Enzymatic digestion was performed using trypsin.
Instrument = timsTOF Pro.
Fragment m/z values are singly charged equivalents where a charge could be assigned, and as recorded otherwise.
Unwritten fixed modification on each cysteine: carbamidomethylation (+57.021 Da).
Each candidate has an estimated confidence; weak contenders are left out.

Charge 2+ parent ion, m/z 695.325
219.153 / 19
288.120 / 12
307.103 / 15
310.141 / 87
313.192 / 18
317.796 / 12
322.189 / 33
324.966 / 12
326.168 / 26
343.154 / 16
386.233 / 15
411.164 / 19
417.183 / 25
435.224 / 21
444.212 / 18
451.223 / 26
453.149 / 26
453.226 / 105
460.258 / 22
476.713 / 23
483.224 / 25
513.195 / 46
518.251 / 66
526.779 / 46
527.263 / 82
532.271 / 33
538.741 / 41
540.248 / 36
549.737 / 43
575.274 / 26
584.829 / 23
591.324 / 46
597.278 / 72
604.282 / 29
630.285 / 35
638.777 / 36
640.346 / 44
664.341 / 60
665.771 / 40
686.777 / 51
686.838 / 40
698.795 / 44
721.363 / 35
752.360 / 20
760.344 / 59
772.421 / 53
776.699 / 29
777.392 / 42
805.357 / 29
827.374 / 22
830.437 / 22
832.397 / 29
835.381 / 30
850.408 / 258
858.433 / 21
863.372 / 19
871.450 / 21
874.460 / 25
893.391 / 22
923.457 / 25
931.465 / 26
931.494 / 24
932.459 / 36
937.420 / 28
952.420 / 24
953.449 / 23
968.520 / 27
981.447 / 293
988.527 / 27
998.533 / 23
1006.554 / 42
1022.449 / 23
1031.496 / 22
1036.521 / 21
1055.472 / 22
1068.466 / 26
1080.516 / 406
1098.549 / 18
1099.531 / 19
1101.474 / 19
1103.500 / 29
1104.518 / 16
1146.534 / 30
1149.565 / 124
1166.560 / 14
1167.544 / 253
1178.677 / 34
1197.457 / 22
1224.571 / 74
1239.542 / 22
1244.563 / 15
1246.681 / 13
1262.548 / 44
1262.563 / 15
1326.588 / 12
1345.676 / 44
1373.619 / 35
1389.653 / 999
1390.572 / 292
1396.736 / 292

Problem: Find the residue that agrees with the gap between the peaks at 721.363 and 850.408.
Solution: Gap of 129.045 observed, consistent with residue mass 129.043 for glutamate (E).

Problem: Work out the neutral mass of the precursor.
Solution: Result 1388.635 Da; calc: (m/z − 1.00728) × 2.

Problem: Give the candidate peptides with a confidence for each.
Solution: KPDVSHGEMVSGF, high, 98%

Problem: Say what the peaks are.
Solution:
y3	310.141
y5	540.248
y8	863.372
b6	664.341
b7	721.363
b8	850.408
b9	981.447
b10	1080.516
b11	1167.544
b12	1224.571
b8-H2O	832.397
b11-H2O++	575.274
a9	953.449
precursor	1389.653
int SHGE	411.164
int GEMV	417.183

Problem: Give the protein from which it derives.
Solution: C4b-binding protein alpha chain (C4BPA, P04003), residues 241 to 253.

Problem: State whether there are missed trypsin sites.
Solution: None present.

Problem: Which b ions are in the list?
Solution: b6, b7, b8, b9, b10, b11 and b12.

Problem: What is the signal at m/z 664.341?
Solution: The peak at m/z 664.341 is assigned to b6, which represents the first 6 residues (KPDVSH), charge 1+.